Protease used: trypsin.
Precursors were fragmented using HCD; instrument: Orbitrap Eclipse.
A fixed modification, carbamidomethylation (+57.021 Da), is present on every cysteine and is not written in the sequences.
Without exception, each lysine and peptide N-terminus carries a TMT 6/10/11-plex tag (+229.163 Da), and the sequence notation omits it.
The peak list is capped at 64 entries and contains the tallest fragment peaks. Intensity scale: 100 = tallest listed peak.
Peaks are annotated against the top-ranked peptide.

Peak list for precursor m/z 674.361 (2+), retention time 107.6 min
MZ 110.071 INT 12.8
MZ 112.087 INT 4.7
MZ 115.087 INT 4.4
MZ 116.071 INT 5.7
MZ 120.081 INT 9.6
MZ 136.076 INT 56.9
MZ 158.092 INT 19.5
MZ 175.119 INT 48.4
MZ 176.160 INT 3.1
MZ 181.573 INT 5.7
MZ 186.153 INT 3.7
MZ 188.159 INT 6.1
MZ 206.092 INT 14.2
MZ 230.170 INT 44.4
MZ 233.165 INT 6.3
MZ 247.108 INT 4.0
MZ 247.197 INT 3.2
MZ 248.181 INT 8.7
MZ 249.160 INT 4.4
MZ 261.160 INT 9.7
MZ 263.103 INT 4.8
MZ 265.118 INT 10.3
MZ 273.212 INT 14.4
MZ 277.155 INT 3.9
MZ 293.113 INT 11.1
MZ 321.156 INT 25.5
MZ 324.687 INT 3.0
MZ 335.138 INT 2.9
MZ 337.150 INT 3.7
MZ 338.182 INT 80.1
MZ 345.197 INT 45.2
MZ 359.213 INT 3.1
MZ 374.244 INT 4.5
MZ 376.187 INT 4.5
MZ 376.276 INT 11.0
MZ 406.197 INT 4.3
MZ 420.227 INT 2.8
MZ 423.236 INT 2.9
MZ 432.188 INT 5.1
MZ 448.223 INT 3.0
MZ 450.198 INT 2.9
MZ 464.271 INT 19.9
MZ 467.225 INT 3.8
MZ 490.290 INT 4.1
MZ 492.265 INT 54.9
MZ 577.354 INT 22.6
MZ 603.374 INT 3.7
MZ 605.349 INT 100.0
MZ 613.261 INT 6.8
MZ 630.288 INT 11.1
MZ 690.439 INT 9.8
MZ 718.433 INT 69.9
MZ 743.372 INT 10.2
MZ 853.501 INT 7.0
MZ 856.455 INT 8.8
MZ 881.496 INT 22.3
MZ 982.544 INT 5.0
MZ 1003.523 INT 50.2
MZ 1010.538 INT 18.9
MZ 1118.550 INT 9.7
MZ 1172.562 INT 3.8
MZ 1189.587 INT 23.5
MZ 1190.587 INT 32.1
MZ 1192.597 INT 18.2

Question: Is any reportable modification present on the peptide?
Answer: Modifications to report: none.

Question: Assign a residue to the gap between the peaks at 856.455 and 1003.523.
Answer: That is a gap of 147.068, so it matches phenylalanine (F) (residue mass 147.068).

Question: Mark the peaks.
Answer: y1 at 175.119 | y2 at 338.182 | y3 at 467.225 | y4 at 630.288 | y5 at 743.372 | y6 at 856.455 | y7 at 1003.523 | b1 at 345.197 | b2 at 492.265 | b3 at 605.349 | b4 at 718.433 | b5 at 881.496 | b6 at 1010.538 | y1-NH3 at 158.092 | y2-NH3 at 321.156 | y3-NH3 at 450.198 | y4-NH3 at 613.261 | a2 at 464.271 | a3 at 577.354 | a4 at 690.439 | a5 at 853.501 | a6 at 982.544 | internal FL-CO at 233.165 | internal IY-CO at 249.160 | internal FL at 261.160 | internal YE-CO at 265.118 | internal IY at 277.155 | internal YE at 293.113 | internal FLI at 374.244 | internal IYE at 406.197 | immonium R-NH3 at 112.087 | immonium F at 120.081 | immonium Y at 136.076 | whole tag at 230.170

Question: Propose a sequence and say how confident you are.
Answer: {"DFLIYEYR": "99%"}

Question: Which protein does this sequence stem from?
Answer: Sodium channel regulatory subunit beta-3 (Scn3b, Q8BHK2), residues 71 to 78.

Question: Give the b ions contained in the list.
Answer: b1, b2, b3, b4, b5 and b6.

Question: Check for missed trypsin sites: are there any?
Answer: No, none.

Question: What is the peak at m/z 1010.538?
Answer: At m/z 1010.538: b6, corresponding to the first 6 residues (DFLIYE), charge 1+.